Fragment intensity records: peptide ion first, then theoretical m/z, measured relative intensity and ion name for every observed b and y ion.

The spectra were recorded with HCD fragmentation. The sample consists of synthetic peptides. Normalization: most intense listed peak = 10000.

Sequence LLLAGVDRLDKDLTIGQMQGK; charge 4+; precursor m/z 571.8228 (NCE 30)
686.705 10000 = y19^3+
227.175 5591 = b2
649.011 3848 = y18^3+
648.313 3503 = y6
724.400 2346 = y20^3+
973.012 1915 = y18^2+
761.397 1685 = y7
625.332 1556 = y17^3+
862.445 1293 = y8
937.494 1126 = y17^2+
147.113 841 = y1
340.259 807 = b3
463.233 598 = y4
204.134 574 = y2
801.935 561 = y14^2+
332.193 523 = y3
591.292 354 = y5
975.529 312 = y9

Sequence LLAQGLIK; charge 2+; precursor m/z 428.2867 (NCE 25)
629.398 10000 = y6
227.175 2308 = b2
742.482 2197 = y7
558.361 644 = y5
430.302 511 = y4
483.293 313 = b5
371.745 310 = y7^2+
147.113 288 = y1
260.197 276 = y2
298.213 152 = b3
596.377 117 = b6
315.203 89 = y6^2+
373.281 54 = y3
426.271 29 = b4
709.461 23 = b7
279.684 20 = y5^2+

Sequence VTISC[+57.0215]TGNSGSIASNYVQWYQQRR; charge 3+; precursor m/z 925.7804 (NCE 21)
1231.567 10000 = y21^2+
1057.512 7334 = y18^2+
1108.036 6587 = y19^2+
201.123 6201 = b2
1188.051 5288 = y20^2+
1288.109 3513 = y22^2+
928.464 3357 = y15^2+
971.980 2917 = y16^2+
401.239 2290 = b4
1029.001 1979 = y17^2+
314.207 1869 = b3
799.895 1400 = y12^2+
856.437 1276 = y13^2+
561.270 762 = b5
899.953 760 = y14^2+
764.376 643 = y11^2+
662.318 546 = b6
532.773 494 = y7^2+
468.744 481 = y6^2+
833.382 450 = b8
582.307 306 = y8^2+
663.839 289 = y9^2+
1177.552 288 = b12
375.704 272 = y5^2+
294.172 197 = y4^2+
175.119 176 = y1

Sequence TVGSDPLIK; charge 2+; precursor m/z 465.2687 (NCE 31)
729.414 10000 = y7
470.334 3662 = y4
201.123 2939 = b2
147.113 1085 = y1
260.197 648 = y2
672.393 420 = y6
828.483 411 = y8
258.145 370 = b3

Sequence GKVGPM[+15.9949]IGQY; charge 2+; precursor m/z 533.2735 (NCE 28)
182.081 10000 = y1
884.466 9019 = b9
186.124 8325 = b2
699.386 8130 = b7
756.407 4355 = b8
724.333 3784 = y6
880.423 3738 = y8
586.302 3721 = b6
342.214 3638 = b4
285.192 3538 = b3
781.355 2416 = y7
442.737 1788 = b9^2+
367.161 1566 = y3
310.140 1520 = y2
378.707 983 = b8^2+
480.245 929 = y4
293.655 723 = b6^2+
350.197 476 = b7^2+
439.266 280 = b5
627.281 237 = y5

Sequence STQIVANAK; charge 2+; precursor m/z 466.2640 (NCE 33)
502.298 10000 = y5
403.230 7979 = y4
615.382 7236 = y6
332.193 3337 = y3
743.441 2484 = y7
147.113 2369 = y1
189.087 2256 = b2
218.150 2117 = y2
317.146 1334 = b3
251.653 561 = y5^2+
430.230 395 = b4
202.119 129 = y4^2+
372.224 97 = y7^2+

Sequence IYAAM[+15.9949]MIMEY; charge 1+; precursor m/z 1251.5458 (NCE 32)
697.305 10000 = b6
348.192 7036 = b3
566.264 6343 = b5
419.229 5923 = b4
277.155 5386 = b2
810.389 1880 = b7
442.164 908 = y3